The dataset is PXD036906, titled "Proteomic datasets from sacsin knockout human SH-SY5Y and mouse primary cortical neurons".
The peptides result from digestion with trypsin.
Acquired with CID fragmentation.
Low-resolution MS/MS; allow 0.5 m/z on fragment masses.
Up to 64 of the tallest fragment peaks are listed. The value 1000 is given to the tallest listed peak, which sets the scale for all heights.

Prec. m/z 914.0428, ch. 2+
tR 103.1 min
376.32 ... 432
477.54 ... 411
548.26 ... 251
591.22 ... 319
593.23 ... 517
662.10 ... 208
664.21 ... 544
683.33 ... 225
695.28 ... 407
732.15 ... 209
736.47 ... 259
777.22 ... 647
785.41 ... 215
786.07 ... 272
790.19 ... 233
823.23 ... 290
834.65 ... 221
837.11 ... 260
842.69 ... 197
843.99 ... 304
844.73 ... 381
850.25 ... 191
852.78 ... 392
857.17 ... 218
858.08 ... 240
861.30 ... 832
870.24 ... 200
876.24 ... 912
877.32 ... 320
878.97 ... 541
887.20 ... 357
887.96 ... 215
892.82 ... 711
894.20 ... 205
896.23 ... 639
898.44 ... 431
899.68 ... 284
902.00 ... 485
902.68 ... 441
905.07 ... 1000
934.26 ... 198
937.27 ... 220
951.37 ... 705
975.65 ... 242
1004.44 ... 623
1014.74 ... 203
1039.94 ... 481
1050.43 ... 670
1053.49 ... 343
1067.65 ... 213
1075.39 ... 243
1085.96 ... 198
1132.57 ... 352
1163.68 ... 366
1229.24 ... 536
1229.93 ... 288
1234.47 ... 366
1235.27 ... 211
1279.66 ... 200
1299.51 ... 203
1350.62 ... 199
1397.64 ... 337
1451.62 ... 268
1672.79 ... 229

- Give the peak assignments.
  m/z 376.32: y1
m/z 548.26: y3
m/z 593.23: b3
m/z 664.21: b4
m/z 695.28: y4
m/z 777.22: b5
m/z 823.23: y5
m/z 876.24: b6
m/z 877.32: b6 13C
m/z 905.07: precursor-H2O++
m/z 951.37: y6
m/z 1004.44: b7
m/z 1050.43: y7
m/z 1132.57: b8
m/z 1163.68: y8
m/z 1234.47: y9
m/z 1279.66: b9
m/z 1350.62: b10
m/z 1397.64: y10
m/z 1451.62: b11

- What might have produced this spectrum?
  1. (+229.16)-SLYALVQQFATK(+229.16) (confidence 0.99)

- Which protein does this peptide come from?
  Cyclic GMP-AMP phosphodiesterase SMPDL3A (Smpdl3a, P70158), residues 384 to 395.

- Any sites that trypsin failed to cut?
  No site was missed.

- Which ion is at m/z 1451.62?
  Peak at m/z 1451.62, assigned b11: the first 11 residues (SLYALVQQFAT), charge 1+.

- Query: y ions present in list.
  y1, y3, y4, y5, y6, y7, y8, y9 and y10.